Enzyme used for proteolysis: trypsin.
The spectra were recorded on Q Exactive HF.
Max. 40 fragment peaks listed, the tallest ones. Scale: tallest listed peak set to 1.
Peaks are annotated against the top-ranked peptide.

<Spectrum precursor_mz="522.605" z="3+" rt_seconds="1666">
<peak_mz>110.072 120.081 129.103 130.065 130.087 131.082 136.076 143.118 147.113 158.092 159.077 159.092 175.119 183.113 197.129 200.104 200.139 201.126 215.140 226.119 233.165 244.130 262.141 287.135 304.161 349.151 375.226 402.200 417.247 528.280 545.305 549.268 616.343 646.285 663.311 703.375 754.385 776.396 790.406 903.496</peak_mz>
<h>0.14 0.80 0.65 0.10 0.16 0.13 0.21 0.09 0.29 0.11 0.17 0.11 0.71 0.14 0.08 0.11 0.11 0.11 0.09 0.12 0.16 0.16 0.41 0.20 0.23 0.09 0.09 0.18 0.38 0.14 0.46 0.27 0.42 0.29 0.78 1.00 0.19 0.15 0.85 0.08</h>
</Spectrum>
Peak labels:
ion	m/z
y1	175.119
y2	304.161
y3	417.247
y4	545.305
y5	616.343
y6	703.375
y7	790.406
y8	903.496
b2	244.130
b4	402.200
b5	549.268
b6	663.311
b7	776.396
y1-NH3	158.092
y2-NH3	287.135
y4-NH3	528.280
b2-H2O	226.119
b6-NH3	646.285
internal-AS-CO	131.082
internal-AS	159.077
internal-LS-H2O	183.113
internal-AQ	200.104
internal-LS	201.126
internal-SFN	349.151
Imm-F	120.081
Hits: {"KDASFNLSSAQIER": "99%"}
Modifications: none | Elemental formula: C66H108N20O24 | Calculated mass: 1564.7845 Da | Bond coverage: 11 of 13 | Protein: TnT (TpnT, A0A7D5FZP1) | Position in protein: 151-164 | Observed mass: 1564.793 Da